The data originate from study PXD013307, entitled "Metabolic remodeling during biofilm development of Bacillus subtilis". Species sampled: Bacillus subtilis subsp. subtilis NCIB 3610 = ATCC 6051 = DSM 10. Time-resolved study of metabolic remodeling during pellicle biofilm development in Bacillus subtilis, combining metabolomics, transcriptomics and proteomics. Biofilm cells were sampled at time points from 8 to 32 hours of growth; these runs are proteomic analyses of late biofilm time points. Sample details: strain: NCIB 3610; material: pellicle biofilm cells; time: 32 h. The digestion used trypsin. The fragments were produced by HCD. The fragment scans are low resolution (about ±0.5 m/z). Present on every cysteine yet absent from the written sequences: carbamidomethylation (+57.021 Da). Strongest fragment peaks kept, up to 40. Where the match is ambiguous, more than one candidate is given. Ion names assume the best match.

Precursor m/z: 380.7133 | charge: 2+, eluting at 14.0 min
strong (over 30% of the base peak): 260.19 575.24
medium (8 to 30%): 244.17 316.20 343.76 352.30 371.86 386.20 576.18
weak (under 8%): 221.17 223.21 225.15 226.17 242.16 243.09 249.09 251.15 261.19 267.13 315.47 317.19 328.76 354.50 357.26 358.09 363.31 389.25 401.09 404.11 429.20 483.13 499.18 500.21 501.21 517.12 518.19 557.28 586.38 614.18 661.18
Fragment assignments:
260.19,y2 +LK
389.25,y3 +E
518.19,y4 +E
575.24,y5 +G
352.30,y6++ +K
614.18,b6
242.16,y2-H2O
557.28,y5-H2O
225.15,b3-H2O
483.13,b5-H2O
371.86,prec-H2O++
576.18,y5 iso1
Top hit: GKGEELK
How sure: 0.99
Modified residues: none
Formula: C32H57N9O12
Precursor mass error: -0.8 ppm
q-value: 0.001
Order not fixed by the main ion series: none